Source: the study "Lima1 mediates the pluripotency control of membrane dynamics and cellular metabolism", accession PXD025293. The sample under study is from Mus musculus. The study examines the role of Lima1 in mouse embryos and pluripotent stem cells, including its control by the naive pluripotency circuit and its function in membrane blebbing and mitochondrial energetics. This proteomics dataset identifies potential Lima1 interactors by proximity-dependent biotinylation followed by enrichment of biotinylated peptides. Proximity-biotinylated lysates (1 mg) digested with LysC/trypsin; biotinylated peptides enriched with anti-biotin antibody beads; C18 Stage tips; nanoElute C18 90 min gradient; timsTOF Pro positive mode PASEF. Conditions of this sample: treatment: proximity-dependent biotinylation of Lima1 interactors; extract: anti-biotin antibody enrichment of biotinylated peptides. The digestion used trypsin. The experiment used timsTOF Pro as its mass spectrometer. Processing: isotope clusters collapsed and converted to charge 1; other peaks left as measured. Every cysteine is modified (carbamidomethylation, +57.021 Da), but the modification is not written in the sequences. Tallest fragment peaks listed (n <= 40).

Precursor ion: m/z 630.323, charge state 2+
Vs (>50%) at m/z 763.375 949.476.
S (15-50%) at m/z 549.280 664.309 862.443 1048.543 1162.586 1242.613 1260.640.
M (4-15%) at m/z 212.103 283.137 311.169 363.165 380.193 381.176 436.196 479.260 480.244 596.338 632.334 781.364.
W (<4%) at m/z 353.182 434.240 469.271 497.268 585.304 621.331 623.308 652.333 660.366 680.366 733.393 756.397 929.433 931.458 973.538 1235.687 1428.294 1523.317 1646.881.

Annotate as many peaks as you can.
b_2 (212.10), b_3 (311.17), b_4-H2O (380.19), b_4-NH3 (381.18), y_3 (436.20), b_5-H2O (479.26), b_5-NH3 (480.24), b_5 (497.27), y_4 (549.28), b_6 (596.34), y_5 (664.31), y_6 (763.38), y_7 (862.44), y_8-H2O (931.46), y_8 (949.48), y_9 (1048.54), y_10 (1162.59)

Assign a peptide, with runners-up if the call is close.
PNVSVVDLTCR (99%)

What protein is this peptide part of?
Glyceraldehyde-3-phosphate dehydrogenase, testis-specific (Gapdhs, Q64467), residues 342 to 352; the same sequence is also encoded elsewhere (other genes: 3).